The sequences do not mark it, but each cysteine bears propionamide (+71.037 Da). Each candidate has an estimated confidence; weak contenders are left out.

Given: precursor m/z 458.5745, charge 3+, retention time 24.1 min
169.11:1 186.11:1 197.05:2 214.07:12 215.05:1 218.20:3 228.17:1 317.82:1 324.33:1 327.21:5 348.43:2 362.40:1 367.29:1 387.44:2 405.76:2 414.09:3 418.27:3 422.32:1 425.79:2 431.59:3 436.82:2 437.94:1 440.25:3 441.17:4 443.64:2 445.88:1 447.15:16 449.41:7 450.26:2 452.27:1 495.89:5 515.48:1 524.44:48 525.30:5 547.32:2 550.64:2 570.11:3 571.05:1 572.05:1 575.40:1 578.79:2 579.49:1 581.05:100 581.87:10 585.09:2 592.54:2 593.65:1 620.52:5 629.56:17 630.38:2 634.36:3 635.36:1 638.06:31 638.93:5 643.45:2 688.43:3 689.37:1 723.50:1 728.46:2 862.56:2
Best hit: VNLGKPMSEAEAK, 99%
Calculated monoisotopic mass: 1372.7021 Da
Error: -0.3 ppm
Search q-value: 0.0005
Observed mass: 1372.702 Da
Residues the ladder does not order: P6-M7, S8-E9, A10-E11, A12-K13
Peak labels: y11++ at 581.05, y10++ at 524.44, y12++ at 638.06, b2 at 214.07, y9++ at 495.89, b3 at 327.21, y4 at 418.27, y6 at 634.36, y2 at 218.20, y8 at 862.56, b2-NH3 at 197.05, y6 isotope at 635.36

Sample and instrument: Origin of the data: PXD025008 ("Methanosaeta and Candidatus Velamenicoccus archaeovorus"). Conditions of this sample: run type: fraction series; organism: Methanosaeta and Candidatus Velamenicoccus archaeovorus (enrichment culture); material: cells; medium: methanogenic medium with limonene as carbon source; fraction: gel slice 01. The protease here was trypsin. Recorded with CID fragmentation (instrument: LTQ Orbitrap Velos). MS2 resolution: low (0.5 m/z tolerance).